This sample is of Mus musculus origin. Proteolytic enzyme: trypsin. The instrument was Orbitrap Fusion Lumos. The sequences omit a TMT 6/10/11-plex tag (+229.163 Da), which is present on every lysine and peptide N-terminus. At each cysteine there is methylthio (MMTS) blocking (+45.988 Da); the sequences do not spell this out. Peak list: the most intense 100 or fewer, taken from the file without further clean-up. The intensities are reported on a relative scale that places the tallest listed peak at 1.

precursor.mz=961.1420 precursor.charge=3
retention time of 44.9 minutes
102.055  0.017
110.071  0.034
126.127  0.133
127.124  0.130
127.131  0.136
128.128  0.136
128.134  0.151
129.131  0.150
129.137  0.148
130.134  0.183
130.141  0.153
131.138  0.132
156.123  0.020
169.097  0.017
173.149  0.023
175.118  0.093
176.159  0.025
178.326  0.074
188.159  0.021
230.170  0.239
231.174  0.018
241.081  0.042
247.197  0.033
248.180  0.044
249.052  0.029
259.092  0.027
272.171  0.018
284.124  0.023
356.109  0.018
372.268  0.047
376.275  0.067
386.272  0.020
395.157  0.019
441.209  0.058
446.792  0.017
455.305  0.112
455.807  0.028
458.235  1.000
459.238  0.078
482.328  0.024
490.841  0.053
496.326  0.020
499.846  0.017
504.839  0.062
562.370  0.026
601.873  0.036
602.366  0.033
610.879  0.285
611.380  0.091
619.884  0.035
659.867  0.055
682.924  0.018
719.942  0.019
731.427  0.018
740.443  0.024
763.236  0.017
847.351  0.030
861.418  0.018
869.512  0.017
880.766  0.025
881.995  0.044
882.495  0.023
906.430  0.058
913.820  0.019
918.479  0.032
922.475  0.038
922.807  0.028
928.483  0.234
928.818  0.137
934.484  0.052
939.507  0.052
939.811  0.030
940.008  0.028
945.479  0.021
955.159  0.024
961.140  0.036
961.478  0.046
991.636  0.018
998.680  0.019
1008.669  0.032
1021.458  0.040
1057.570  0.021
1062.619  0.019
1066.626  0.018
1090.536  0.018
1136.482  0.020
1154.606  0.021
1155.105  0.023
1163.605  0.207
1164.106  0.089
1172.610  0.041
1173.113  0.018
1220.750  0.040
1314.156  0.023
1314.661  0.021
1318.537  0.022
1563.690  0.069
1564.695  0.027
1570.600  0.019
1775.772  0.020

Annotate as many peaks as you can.
102.06 [Imm-E], 126.13 [reporter], 127.12 [reporter], 127.13 [reporter], 128.13 [reporter], 128.13 [reporter], 129.13 [reporter], 129.14 [reporter], 130.13 [reporter], 130.14 [reporter], 131.14 [reporter], 169.10 [internal PA], 175.12 [y1], 230.17 [cleaved tag], 231.17 [cleaved tag iso1], 284.12 [internal PAD], 372.27 [b2++], 386.27 [b1], 441.21 [y4-NH3], 455.31 [b4-H3PO4++], 455.81 [b4-H3PO4++ iso1], 458.24 [y4], 459.24 [y4 iso1], 504.84 [b5-H3PO4++], 610.88 [b7-H3PO4++], 611.38 [b7-H3PO4++ iso1], 659.87 [b7++], 740.44 [b10-H3PO4++], 882.00 [b13-H3PO4++], 882.50 [b13-H3PO4++ iso1], 906.43 [y8], 922.48 [b13-NH3++], 928.48 [p-H3PO4+++], 928.82 [p-H3PO4+++ iso1], 939.51 [b14-H3PO4++], 940.01 [b14-H3PO4++ iso1], 961.14 [p+++], 961.48 [p+++ iso1], 1008.67 [b5-H3PO4], 1021.46 [y9], 1136.48 [y10], 1163.61 [b18-H3PO4++], 1164.11 [b18-H3PO4++ iso1], 1220.75 [b7-H3PO4], 1563.69 [y15], 1564.70 [y15 iso1], 1775.77 [y17]

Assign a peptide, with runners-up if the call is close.
RKPS[Phospho]VPDTASPADDSFVDPGER 99%

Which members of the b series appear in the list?
b1, b2 and b7.